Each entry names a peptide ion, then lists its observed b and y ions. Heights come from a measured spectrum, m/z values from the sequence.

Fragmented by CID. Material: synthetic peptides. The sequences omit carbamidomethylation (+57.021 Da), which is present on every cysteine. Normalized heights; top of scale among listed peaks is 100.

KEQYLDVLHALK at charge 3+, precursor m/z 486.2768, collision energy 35
147.113 6 y1
234.650 18 y4^2
258.145 4 b2
260.197 6 y2
291.192 22 y5^2
331.234 30 y3
340.726 89 y6^2
386.203 6 b3
389.193 8 b6^2
398.240 27 y7^2
438.727 4 b7^2
454.782 8 y8^2
468.293 96 y4
536.313 11 y9^2
549.267 48 b4
563.798 22 b9^2
581.377 78 y5
599.317 59 b10^2
600.343 20 y10^2
655.859 100 b11^2
662.351 14 b5
664.864 78 y11^2
680.445 27 y6
777.378 77 b6
795.472 54 y7
876.446 32 b7
908.556 5 y8
989.530 10 b8
1071.620 5 y9

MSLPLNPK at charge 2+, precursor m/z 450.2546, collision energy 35
219.080 12 b2
244.166 4 y2
284.676 4 y5^2
332.164 12 b3
341.218 21 y6^2
358.208 2 y3
384.734 2 y7^2
429.217 2 b4
471.293 2 y4
542.301 1 b5
568.345 100 y5
656.344 3 b6
681.429 34 y6
768.461 27 y7

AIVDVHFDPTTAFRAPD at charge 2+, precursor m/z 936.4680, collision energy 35
399.224 6 b4
458.236 5 y4
488.248 1 y9^2
498.292 4 b5
545.762 1 y10^2
598.801 1 b11^2
605.304 8 y5
619.296 2 y11^2
635.351 19 b6
676.341 8 y6
687.826 23 y12^2
737.360 25 y13^2
777.389 8 y7
782.420 21 b7
785.904 21 b14^2
794.873 13 y14^2
821.423 27 b15^2
844.407 15 y15^2
869.949 8 b16^2
878.437 11 y8
897.446 61 b8
900.949 8 y16^2
975.489 100 y9
994.499 1 b9
1090.516 33 y10
1095.547 2 b10
1196.595 2 b11
1237.585 32 y11
1267.632 5 b12
1374.644 24 y12
1414.700 6 b13
1473.712 3 y13
1588.739 2 y14

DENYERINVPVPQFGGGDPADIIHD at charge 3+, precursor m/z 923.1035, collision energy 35
384.188 1 y3
497.272 2 y4
567.265 3 b9^2
615.791 4 b10^2
665.325 5 b11^2
719.833 100 y14^2
769.368 1 y15^2
780.389 13 y7
807.327 2 b6
817.894 95 y16^2
851.415 8 b14^2
867.428 7 y17^2
879.926 4 b15^2
895.416 5 y8
952.437 2 y9
994.461 1 b18^2
1009.458 3 y10
1034.454 4 b8
1059.042 1 y20^2
1066.480 10 y11
1123.564 1 y21^2
1133.522 21 b9
1136.019 7 b21^2
1192.561 1 b22^2
1213.548 5 y12
1249.103 1 b23^2
1329.643 21 b11
1438.660 17 y14
1634.781 2 y16

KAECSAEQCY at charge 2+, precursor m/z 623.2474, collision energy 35
182.081 9 y1
200.139 1 b2
288.626 3 b5^2
324.145 13 b6^2
329.182 7 b3
342.112 43 y2
388.666 3 b7^2
452.695 22 b8^2
470.170 22 y3
489.213 18 b4
532.710 100 b9^2
576.245 17 b5
599.213 29 y4
647.282 25 b6
670.250 12 y5
757.282 18 y6
776.324 61 b7
904.383 75 b8
917.313 12 y7
1046.355 4 y8
1064.414 21 b9
1117.392 4 y9

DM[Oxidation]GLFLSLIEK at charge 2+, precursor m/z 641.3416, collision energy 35
263.070 18 b2
276.155 9 y2
320.091 24 b3
351.723 9 y6^2
389.239 34 y3
425.258 2 y7^2
433.175 24 b4
481.800 4 y8^2
502.324 28 y4
510.310 79 y9^2
580.244 21 b5
583.828 12 y10^2
589.356 53 y5
693.328 23 b6
702.440 42 y6
780.360 15 b7
849.508 100 y7
893.444 28 b8
962.592 8 y8
1006.528 17 b9
1019.614 68 y9
1135.570 14 b10

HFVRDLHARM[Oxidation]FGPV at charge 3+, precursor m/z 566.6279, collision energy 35
215.139 19 y2
272.160 10 y3
285.135 19 b2
328.169 10 b5^2
384.711 10 b6^2
419.229 5 y4
453.241 29 b7^2
465.734 10 y8^2
488.759 24 b8^2
522.276 76 y9^2
540.304 19 b4
655.331 76 b5
657.840 10 y11^2
707.375 67 y12^2
713.862 19 b11^2
722.365 10 y6
742.372 100 b12^2
768.415 10 b6
780.909 81 y13^2
793.403 19 y7

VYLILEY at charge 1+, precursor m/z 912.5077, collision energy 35
263.139 2 b2
311.124 2 y2
376.223 18 b3
424.208 2 y3
489.307 29 b4
537.292 6 y4
602.391 33 b5
650.376 4 y5
731.434 100 b6
813.439 1 y6

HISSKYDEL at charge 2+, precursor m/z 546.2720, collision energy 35
251.150 44 b2
261.145 3 y2
338.182 3 b3
358.690 3 b6^2
376.171 4 y3
416.203 13 b7^2
425.214 2 b4
480.725 19 b8^2
539.235 1 y4
553.309 3 b5
667.330 2 y5
716.373 3 b6
754.362 5 y6
831.400 9 b7
841.394 100 y7
954.478 18 y8
960.442 1 b8

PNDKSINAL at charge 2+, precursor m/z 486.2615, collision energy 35
203.139 29 y2
212.103 29 b2
228.116 5 b4^2
317.182 15 y3
327.130 27 b3
328.174 6 b6^2
380.714 8 y7^2
385.196 16 b7^2
420.714 100 b8^2
430.266 49 y4
437.735 6 y8^2
455.225 47 b4
517.298 4 y5
542.257 7 b5
645.393 20 y6
655.341 35 b6
760.420 57 y7
769.384 40 b7
840.421 24 b8
874.463 37 y8

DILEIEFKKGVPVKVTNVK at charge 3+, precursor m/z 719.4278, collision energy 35
229.118 9 b2
246.181 1 y2
342.202 11 b3
344.721 2 y6^2
360.224 2 y3
394.255 2 y7^2
442.782 38 y8^2
461.272 7 y4
471.245 17 b4
492.316 3 y9^2
494.771 1 b8^2
520.827 15 y10^2
558.819 2 b9^2
560.340 19 y5
584.329 6 b5
584.874 11 y11^2
587.329 2 b10^2
636.864 8 b11^2
648.922 15 y12^2
685.390 8 b12^2
688.435 26 y6
722.456 3 y13^2
734.924 3 b13^2
787.504 59 y7
798.972 5 b14^2
843.519 83 y15^2
848.506 5 b15^2
860.440 5 b7
884.556 86 y8
899.030 24 b16^2
908.041 83 y16^2
956.051 12 b17^2
964.583 100 y17^2
983.625 5 y9
988.535 2 b8
1005.585 41 b18^2
1021.125 1 y18^2
1040.646 14 y10
1116.630 4 b9
1168.741 6 y11
1173.651 2 b10
1272.720 22 b11

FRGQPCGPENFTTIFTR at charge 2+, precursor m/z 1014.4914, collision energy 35
304.177 5 b2
361.198 6 b3
423.235 17 y3
489.257 20 b4
500.267 2 y8^2
536.319 9 y4
572.254 5 b10^2
586.310 3 b5
613.314 3 y10^2
637.367 12 y5
641.825 3 y11^2
645.788 11 b11^2
696.312 3 b12^2
721.840 9 y12^2
738.414 23 y6
746.340 16 b6
770.367 36 y13^2
803.362 20 b7
834.396 5 y14^2
862.907 3 y15^2
876.912 9 b15^2
885.483 25 y7
900.414 6 b8
927.436 6 b16^2
940.957 9 y16^2
999.526 69 y8
1029.457 45 b9
1128.568 3 y9
1143.500 17 b10
1225.621 38 y10
1282.643 62 y11
1290.568 14 b11
1391.616 11 b12
1442.673 14 y12
1492.664 11 b13
1539.726 100 y13
1605.748 47 b14
1667.785 3 y14
1724.806 48 y15
1752.816 16 b15
1853.864 17 b16

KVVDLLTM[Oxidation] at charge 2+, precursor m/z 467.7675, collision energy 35
166.053 36 y1
228.171 6 b2
267.101 86 y2
278.179 1 b5^2
327.239 37 b3
380.185 69 y3
385.245 4 b7^2
442.266 17 b4
493.269 13 y4
555.350 79 b5
608.296 39 y5
668.434 100 b6
707.364 13 y6
769.482 64 b7
806.433 3 y7

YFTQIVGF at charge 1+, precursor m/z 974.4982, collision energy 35
311.139 3 b2
412.187 4 b3
435.260 1 y4
540.245 10 b4
563.319 5 y5
653.329 56 b5
664.366 6 y6
752.398 100 b6
809.419 46 b7